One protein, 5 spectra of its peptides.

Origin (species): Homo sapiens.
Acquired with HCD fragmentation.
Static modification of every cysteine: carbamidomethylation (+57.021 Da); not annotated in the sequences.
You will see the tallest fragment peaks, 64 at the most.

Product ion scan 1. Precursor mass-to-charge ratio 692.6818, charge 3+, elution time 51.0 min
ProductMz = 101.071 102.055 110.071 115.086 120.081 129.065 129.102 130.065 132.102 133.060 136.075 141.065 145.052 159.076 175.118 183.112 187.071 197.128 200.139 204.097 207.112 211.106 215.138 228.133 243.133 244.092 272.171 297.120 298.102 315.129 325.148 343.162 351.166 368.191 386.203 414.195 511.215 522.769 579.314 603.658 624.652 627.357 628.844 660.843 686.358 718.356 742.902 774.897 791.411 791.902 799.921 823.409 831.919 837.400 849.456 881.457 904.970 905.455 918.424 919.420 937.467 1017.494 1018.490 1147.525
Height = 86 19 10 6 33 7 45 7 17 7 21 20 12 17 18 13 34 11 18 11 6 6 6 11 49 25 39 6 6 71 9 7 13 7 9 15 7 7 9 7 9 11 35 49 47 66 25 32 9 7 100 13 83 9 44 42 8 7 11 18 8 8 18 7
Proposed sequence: ADQVNIDYLM[Oxidation]NRPQNLR, 99%
Annotation: 175.118 y1, 627.357 y5, 522.769 y8(2+), 579.314 y9(2+), 660.843 y10(2+), 718.356 y11(2+), 774.897 y12(2+), 831.919 y13(2+), 881.457 y14(2+), 187.071 b2, 315.129 b3, 414.195 b4, 919.420 b8, 628.844 y10-CH4SO(2+), 686.358 y11-CH4SO(2+), 742.902 y12-CH4SO(2+), 799.921 y13-CH4SO(2+), 823.409 y13-NH3(2+), 849.456 y14-CH4SO(2+), 297.120 b3-H2O, 298.102 b3-NH3, 511.215 b5-NH3, 159.076 a2, 386.203 a4, 343.162 internal DQV, 101.071 Imm-Q, 136.075 Imm-Y

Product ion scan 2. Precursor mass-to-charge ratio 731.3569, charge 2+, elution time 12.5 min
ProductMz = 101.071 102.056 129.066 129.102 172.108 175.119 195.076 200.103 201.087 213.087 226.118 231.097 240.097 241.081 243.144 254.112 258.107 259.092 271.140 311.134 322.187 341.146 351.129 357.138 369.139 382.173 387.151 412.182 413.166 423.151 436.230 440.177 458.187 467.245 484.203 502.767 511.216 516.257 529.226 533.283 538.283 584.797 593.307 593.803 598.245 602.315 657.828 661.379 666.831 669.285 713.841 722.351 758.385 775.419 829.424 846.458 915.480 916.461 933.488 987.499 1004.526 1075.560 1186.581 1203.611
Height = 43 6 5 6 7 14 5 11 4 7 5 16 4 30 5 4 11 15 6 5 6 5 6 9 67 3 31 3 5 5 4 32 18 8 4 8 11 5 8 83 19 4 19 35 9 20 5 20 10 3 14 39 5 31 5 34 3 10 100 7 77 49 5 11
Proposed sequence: EEQAASANKPNFR, 99%
Annotation: 175.119 y1, 322.187 y2, 436.230 y3, 533.283 y4, 661.379 y5, 775.419 y6, 846.458 y7, 933.488 y8, 467.245 y8(2+), 1004.526 y9, 502.767 y9(2+), 1075.560 y10, 538.283 y10(2+), 1203.611 y11, 602.315 y11(2+), 666.831 y12(2+), 259.092 b2, 387.151 b3, 458.187 b4, 529.226 b5, 516.257 y4-NH3, 829.424 y7-NH3, 915.480 y8-H2O, 916.461 y8-NH3, 987.499 y9-NH3, 593.307 y11-H2O(2+), 593.803 y11-NH3(2+), 657.828 y12-H2O(2+), 241.081 b2-H2O, 369.139 b3-H2O, 440.177 b4-H2O, 511.216 b5-H2O, 598.245 b6-H2O, 669.285 b7-H2O, 102.056 a1, 231.097 a2, 722.351 precursor-H2O(2+), 172.108 internal QA-CO, 200.103 internal QA, 240.097 internal EQ-H2O, 243.144 internal NK, 258.107 internal EQ, 271.140 internal QAA, 101.071 Imm-Q

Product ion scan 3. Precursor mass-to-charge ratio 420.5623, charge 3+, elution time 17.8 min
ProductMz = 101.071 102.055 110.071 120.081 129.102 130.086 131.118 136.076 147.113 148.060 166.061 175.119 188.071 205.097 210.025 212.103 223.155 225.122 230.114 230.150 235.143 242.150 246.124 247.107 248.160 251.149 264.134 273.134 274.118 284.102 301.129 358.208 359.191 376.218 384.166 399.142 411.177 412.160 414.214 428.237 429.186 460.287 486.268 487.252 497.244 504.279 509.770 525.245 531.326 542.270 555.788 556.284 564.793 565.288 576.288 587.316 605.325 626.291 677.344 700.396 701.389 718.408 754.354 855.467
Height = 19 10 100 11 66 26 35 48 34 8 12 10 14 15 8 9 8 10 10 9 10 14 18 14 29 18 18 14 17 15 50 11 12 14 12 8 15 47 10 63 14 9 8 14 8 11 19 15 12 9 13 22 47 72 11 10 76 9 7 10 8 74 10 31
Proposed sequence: IQYHLTQQTK, 99%
Annotation: 147.113 y1, 248.160 y2, 376.218 y3, 504.279 y4, 605.325 y5, 718.408 y6, 855.467 y7, 428.237 y7(2+), 509.770 y8(2+), 242.150 b2, 542.270 b4, 129.102 y1-H2O, 130.086 y1-NH3, 230.150 y2-H2O, 358.208 y3-H2O, 359.191 y3-NH3, 486.268 y4-H2O, 487.252 y4-NH3, 587.316 y5-H2O, 700.396 y6-H2O, 564.793 y9-H2O(2+), 565.288 y9-NH3(2+), 225.122 b2-NH3, 525.245 b4-NH3, 212.103 internal TQ-H2O, 223.155 internal HL-CO, 230.114 internal TQ, 251.149 internal HL, 273.134 internal YH-CO, 301.129 internal YH, 414.214 internal YHL, 429.186 internal QYH, 101.071 Imm-Q, 110.071 Imm-H, 136.076 Imm-Y

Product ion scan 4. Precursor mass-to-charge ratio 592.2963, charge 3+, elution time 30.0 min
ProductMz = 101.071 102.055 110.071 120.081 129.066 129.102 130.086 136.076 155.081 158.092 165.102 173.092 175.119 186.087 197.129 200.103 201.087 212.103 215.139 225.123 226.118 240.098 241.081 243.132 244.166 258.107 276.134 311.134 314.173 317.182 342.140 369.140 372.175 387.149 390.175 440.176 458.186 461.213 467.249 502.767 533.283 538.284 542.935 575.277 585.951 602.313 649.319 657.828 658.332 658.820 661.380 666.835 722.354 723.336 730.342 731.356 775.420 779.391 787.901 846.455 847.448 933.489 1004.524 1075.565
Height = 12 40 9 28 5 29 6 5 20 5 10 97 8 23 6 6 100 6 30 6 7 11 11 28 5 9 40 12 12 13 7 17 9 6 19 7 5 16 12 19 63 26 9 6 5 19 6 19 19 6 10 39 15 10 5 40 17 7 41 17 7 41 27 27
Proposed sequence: AELEEQAASANKPNFR, 99%
Annotation: 175.119 y1, 533.283 y4, 661.380 y5, 775.420 y6, 846.455 y7, 933.489 y8, 467.249 y8(2+), 1004.524 y9, 502.767 y9(2+), 1075.565 y10, 538.284 y10(2+), 602.313 y11(2+), 666.835 y12(2+), 731.356 y13(2+), 787.901 y14(2+), 201.087 b2, 314.173 b3, 158.092 y1-NH3, 657.828 y12-H2O(2+), 722.354 y13-H2O(2+), 779.391 y14-NH3(2+), 173.092 a2, 186.087 internal AN, 200.103 internal QA, 212.103 internal PN, 215.139 internal EL-CO, 225.123 internal EL-H2O, 240.098 internal EQ-H2O, 243.132 internal EL, 258.107 internal EQ, 369.140 internal EEQ-H2O, 372.175 internal ELE, 387.149 internal EEQ, 458.186 internal EEQA, 101.071 Imm-Q, 102.055 Imm-E, 120.081 Imm-F, 658.332 y12-H2O(2+) 13C

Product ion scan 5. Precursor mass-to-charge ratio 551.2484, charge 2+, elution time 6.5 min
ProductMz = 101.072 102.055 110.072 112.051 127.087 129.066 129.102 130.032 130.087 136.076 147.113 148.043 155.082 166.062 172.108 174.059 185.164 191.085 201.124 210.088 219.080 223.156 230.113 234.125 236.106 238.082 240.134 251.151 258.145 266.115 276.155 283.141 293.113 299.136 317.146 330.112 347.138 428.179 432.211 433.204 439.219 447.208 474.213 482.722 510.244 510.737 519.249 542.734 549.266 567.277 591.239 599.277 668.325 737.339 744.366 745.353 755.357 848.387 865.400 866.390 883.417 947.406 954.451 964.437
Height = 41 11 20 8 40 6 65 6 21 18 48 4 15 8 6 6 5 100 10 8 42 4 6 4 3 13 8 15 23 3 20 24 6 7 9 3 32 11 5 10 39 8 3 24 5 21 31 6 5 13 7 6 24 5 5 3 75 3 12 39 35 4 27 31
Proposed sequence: M[Oxidation]AQSTQYEK, 99%
Annotation: 147.113 y1, 276.155 y2, 439.219 y3, 567.277 y4, 668.325 y5, 755.357 y6, 883.417 y7, 954.451 y8, 219.080 b2, 347.138 b3, 129.102 y1-H2O, 130.087 y1-NH3, 258.145 y2-H2O, 549.266 y4-H2O, 737.339 y6-H2O, 865.400 y7-H2O, 866.390 y7-NH3, 433.204 y7-H2O(2+), 155.082 b2-CH4SO, 283.141 b3-CH4SO, 330.112 b3-NH3, 599.277 b6-CH4SO, 191.085 a2, 519.249 precursor-CH4SO(2+), 542.734 precursor-NH3(2+), 230.113 internal TQ, 293.113 internal YE, 299.136 internal QST-H2O, 317.146 internal QST, 101.072 Imm-Q, 102.055 Imm-E, 136.076 Imm-Y

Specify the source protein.
A-kinase anchor protein 4 (AKAP4, Q5JQC9).

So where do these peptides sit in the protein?
ADQVNIDYLMNRPQNLR (160-176), IQYHLTQQTK (552-561), MAQSTQYEK (578-586), AELEEQAASANKPNFR (722-737), EEQAASANKPNFR (725-737).

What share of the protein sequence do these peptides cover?
52/854 residues (6%).